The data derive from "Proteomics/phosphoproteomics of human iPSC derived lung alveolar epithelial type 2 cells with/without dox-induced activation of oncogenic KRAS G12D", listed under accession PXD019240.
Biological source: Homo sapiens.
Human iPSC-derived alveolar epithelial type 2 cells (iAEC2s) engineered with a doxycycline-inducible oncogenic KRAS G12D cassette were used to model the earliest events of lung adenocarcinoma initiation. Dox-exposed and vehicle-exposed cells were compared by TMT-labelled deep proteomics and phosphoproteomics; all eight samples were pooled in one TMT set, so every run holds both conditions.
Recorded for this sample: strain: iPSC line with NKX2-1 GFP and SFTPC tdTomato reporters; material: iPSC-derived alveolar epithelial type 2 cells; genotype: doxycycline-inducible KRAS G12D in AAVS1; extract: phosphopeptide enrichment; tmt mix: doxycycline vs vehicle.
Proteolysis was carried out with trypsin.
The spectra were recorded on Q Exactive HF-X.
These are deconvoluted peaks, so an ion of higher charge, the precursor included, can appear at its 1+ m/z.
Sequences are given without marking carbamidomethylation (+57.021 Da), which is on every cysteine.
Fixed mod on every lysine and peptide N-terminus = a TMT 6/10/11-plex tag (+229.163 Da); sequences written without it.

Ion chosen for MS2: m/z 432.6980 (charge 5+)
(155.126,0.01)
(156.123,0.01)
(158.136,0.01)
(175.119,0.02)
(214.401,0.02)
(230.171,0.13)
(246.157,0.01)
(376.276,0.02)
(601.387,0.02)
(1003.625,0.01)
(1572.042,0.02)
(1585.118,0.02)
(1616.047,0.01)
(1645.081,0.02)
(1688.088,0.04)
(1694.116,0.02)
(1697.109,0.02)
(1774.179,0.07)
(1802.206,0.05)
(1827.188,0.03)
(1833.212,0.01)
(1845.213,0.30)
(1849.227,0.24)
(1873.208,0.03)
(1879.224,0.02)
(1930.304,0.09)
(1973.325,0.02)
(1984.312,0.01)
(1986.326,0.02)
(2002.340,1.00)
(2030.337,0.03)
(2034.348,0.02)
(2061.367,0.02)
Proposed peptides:
1. SAVKKKPQK (0.90)
Chemical formula: C85[13C]20H184N19[15N]5O22 | Calculated mass: 2158.4540 Da | Explained intensity: 7% | Bond coverage: 2 of 8 | From protein: Nucleolar and coiled-body phosphoprotein 1 (NOLC1, Q14978) | Position in protein: 488-496 | Observed mass: 2158.454 Da
Matched peaks: y1 376.276; y3 601.387; tag ion 230.171